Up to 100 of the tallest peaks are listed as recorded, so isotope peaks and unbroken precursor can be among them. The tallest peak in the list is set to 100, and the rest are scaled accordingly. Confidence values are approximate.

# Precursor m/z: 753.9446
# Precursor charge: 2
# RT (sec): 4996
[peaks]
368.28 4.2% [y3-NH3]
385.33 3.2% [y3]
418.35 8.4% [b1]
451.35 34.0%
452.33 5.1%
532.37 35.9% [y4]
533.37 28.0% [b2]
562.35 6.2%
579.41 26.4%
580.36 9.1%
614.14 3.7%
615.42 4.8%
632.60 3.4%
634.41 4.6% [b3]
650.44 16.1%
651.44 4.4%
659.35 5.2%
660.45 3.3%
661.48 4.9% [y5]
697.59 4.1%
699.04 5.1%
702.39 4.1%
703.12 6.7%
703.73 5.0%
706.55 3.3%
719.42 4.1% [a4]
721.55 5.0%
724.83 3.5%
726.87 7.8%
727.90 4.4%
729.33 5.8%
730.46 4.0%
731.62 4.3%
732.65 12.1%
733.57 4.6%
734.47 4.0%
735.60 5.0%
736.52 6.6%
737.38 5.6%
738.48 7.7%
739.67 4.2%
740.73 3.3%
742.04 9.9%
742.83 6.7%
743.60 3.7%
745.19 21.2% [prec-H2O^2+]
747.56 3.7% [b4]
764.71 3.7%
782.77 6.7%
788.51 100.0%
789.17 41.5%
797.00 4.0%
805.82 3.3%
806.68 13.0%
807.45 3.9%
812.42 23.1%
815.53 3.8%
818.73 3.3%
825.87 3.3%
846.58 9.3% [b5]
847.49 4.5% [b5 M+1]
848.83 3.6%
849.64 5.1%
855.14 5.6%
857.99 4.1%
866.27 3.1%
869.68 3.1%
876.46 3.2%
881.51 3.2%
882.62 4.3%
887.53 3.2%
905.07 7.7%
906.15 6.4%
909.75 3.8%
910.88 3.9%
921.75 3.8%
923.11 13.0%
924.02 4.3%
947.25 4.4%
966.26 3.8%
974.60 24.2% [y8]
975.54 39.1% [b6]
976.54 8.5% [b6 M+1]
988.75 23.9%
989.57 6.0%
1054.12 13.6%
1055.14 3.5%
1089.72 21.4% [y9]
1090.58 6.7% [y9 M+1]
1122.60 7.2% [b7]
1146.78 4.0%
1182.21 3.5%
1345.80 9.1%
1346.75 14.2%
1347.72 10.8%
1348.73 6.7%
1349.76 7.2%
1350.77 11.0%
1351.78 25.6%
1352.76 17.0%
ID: [TMTpro]-LDTLVEFPIR
How sure: near certain, 99%
Other possibilities: -
Mods: a TMTpro tag on the N-terminus
Molecular formula: C64[13C]7H116N14[15N]2O19
Monoisotopic mass: 1505.8778 Da
Precursor error: -2.1 ppm
Share of listed intensity explained: 25%
From protein: Ubiquitin carboxyl-terminal hydrolase 11 (USP11, P51784)

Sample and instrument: The sample derives from Homo sapiens. The sample: strain: HEK293T; material: cultured cells; extract: AHA-labelled newly synthesized proteins, streptavidin enrichment. The proteins were cleaved with trypsin. Data were collected with CID fragmentation on Orbitrap Fusion Lumos. MS2 resolution: low (0.5 m/z tolerance).